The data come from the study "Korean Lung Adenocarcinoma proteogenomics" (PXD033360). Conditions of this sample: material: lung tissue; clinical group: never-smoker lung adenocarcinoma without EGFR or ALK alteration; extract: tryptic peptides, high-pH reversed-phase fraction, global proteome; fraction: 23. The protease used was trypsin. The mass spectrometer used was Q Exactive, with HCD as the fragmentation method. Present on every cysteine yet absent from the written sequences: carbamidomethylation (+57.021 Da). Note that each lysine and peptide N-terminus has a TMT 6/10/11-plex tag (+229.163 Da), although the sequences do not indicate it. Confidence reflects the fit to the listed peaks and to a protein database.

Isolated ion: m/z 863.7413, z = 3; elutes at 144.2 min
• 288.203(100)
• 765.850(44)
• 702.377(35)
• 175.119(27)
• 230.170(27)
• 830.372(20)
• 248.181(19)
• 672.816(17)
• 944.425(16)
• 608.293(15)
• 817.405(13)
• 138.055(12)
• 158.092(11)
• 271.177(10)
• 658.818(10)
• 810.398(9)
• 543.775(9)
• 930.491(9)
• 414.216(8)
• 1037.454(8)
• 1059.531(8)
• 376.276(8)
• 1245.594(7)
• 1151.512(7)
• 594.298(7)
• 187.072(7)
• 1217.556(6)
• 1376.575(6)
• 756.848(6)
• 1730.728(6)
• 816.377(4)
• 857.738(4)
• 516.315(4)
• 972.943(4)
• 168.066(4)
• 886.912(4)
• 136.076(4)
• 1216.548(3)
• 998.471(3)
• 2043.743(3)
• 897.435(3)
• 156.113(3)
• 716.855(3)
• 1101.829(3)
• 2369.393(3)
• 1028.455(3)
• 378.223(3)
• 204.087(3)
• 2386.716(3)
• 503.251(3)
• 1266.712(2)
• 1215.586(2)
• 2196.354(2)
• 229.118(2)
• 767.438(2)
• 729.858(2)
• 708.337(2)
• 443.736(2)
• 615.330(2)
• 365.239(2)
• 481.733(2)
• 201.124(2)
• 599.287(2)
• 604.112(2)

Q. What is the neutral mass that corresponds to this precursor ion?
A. Subtract 1.00728 from the m/z and multiply the result by 3: 2588.202 Da.

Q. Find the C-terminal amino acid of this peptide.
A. Arginine, i.e. R.

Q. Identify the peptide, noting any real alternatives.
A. YYRDSTAEEADELDGEIDLR
ID confidence: 0.99

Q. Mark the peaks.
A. y(1) = 175.119; y(2) = 288.203; y(4) = 516.315; y(6) = 702.377; y(7) = 817.405; y(8) = 930.491; y(9) = 1059.531; y(11) = 1245.594; b(4)++ = 414.216; b(7)++ = 543.775; b(8) = 1215.586; b(8)++ = 608.293; b(9)++ = 672.816; b(10)++ = 708.337; b(11)++ = 765.850; b(12)++ = 830.372; b(13)++ = 886.912; b(14)++ = 944.425; b(15)++ = 972.943; b(16)++ = 1037.454; b(18)++ = 1151.512; y(1)-NH3 = 158.092; y(2)-NH3 = 271.177; b(4)-NH3 = 810.398; b(5)-NH3 = 897.435; b(6)-NH3 = 998.471; b(8)-H2O++ = 599.287; b(11)-H2O++ = 756.848; b(16)-H2O++ = 1028.455; a(1) = 365.239; precursor-H2O+++ = 857.738; AD internal = 187.072; LD-CO internal = 201.124; LD internal = 229.118; imm. Y = 136.076; whole tag = 230.170

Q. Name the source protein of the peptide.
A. TRIO and F-actin-binding protein (TRIOBP, Q9H2D6), residues 1821 to 1840.

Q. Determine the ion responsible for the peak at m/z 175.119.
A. The m/z 175.119 peak is y(1), meaning the last residue (R), charge 1+.

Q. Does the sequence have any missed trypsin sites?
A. Uncut after R3; total 1.

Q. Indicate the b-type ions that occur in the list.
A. b4, b7, b8, b9, b10, b11, b12, b13, b14, b15, b16 and b18.